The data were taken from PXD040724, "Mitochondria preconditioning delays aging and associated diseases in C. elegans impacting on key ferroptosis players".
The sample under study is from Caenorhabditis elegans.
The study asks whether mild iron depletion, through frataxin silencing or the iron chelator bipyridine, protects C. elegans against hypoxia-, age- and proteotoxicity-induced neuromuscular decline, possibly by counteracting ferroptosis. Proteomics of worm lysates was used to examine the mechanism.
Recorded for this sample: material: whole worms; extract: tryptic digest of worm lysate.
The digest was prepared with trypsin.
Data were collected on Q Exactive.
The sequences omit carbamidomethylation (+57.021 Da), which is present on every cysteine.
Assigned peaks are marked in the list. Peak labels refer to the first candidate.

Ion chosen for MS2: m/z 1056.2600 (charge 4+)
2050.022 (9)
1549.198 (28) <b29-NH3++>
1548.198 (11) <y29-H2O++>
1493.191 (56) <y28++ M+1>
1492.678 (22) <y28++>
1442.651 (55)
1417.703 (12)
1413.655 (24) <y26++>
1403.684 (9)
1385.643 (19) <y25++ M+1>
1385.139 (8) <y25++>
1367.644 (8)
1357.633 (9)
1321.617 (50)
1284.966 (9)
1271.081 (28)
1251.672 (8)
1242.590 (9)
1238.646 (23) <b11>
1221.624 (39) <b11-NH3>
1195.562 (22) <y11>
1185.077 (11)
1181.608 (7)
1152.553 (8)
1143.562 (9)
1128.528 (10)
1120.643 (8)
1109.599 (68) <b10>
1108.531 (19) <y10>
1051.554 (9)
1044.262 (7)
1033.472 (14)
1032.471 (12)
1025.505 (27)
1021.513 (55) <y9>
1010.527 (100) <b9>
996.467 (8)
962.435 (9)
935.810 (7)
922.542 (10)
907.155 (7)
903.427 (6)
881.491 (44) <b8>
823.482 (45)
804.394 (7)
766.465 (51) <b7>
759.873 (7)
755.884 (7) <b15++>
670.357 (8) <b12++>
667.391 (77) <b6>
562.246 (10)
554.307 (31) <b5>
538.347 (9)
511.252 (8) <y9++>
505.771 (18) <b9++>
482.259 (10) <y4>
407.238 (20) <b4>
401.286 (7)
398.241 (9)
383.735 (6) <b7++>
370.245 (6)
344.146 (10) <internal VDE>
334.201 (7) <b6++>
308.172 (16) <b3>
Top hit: HGIVFIVDEVQ(+0.98)TGGGATGDIWAHDHWNLSSPPDMVTFSK
Conf.: low, 45%
Other candidates: HGIVFIVDEVQTGGGATGDIWAHDHWN(+0.98)LSSPPDMVTFSK, very low, 35%
Precursor neutral mass: 4221.011 Da